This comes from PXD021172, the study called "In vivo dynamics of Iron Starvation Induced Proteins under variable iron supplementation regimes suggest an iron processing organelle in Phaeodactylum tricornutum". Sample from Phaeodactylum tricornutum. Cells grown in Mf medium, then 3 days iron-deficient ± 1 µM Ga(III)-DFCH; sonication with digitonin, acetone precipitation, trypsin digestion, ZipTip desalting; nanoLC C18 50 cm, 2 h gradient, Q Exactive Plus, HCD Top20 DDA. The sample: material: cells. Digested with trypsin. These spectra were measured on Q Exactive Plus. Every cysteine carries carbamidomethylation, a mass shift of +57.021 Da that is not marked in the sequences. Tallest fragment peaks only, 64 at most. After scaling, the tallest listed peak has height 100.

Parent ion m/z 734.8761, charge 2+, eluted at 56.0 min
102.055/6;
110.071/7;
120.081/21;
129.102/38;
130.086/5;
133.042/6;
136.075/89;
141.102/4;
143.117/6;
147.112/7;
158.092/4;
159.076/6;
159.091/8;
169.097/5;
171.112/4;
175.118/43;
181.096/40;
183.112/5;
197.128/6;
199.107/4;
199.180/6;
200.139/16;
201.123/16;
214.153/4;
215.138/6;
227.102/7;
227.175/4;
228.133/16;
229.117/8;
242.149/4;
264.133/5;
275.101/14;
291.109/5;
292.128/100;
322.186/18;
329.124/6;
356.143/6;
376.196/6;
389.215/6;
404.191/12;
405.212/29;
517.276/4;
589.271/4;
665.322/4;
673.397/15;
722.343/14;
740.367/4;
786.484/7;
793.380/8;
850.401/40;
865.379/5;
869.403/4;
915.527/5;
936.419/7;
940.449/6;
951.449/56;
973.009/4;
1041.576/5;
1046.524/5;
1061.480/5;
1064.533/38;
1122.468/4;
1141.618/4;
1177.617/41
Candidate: YQLLTGAGFEVDR (prob. 0.99)
Modifications: none
Molecular formula: C66H101N17O21
Calculated monoisotopic mass: 1467.7358 Da
Precursor mass error: +1.3 ppm
Explained intensity: 65%
Bonds covered: 9 of 12
Taxon: Phaeodactylum tricornutum
Measured neutral mass: 1467.738 Da
Stretches of unproven order: Y1-Q2, F9-E10, V11-D12
Fragment ions:
m/z 102.055: imm(E)
m/z 120.081: imm(F)
m/z 136.075: imm(Y)
m/z 158.092: y1-NH3
m/z 159.076: internal TG
m/z 175.118: y1
m/z 197.128: internal LT-H2O
m/z 199.180: internal LL-CO
m/z 201.123: internal EV-CO
m/z 214.153: internal QL-CO
m/z 215.138: internal LT
m/z 227.175: internal LL
m/z 229.117: internal EV
m/z 242.149: internal QL
m/z 264.133: a2
m/z 275.101: b2-NH3
m/z 292.128: b2
m/z 389.215: y3
m/z 405.212: b3
m/z 665.322: y5
m/z 722.343: y6
m/z 793.380: y7
m/z 850.401: y8
m/z 951.449: y9
m/z 1046.524: y10-H2O
m/z 1064.533: y10
m/z 1177.617: y11